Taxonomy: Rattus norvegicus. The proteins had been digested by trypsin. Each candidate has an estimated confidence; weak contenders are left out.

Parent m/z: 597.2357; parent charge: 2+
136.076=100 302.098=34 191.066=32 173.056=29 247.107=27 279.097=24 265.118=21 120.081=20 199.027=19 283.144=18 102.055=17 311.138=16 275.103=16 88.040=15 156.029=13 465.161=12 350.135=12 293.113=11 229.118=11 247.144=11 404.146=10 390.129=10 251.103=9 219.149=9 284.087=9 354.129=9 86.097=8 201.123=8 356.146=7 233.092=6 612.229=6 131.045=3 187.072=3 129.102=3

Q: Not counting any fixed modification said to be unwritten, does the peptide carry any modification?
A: Negative.

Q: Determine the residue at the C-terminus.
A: The residue is glycine (G).

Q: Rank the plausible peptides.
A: DGEYFVEYDG
Chance of being right: 99%

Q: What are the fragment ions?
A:
ion	m/z
a1	88.040
immonium E	102.055
immonium F	120.081
immonium Y	136.076
b2	173.056
internal GE	187.072
y2	191.066
internal VE-CO	201.123
internal FV-CO	219.149
internal VE	229.118
internal FV	247.144
internal YD-CO	251.103
internal EY-CO	265.118
internal EY-H2O	275.103
internal YD	279.097
internal YF-CO	283.144
b3-H2O	284.087
internal EY	293.113
b3	302.098
internal YF	311.138
internal GEY	350.135
y3	354.129
b4	465.161
b5	612.229

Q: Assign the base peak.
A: Ion: immonium Y. m/z: 136.076. Corresponds to the immonium ion of tyrosine.

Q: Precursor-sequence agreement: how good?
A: With a calculated m/z of 597.2353, the error comes to +0.7 ppm.

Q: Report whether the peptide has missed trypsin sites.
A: Zero missed sites.

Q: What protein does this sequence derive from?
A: Major urinary protein (P02761), residues 96 to 105 (other genes whose proteins hold it: 12).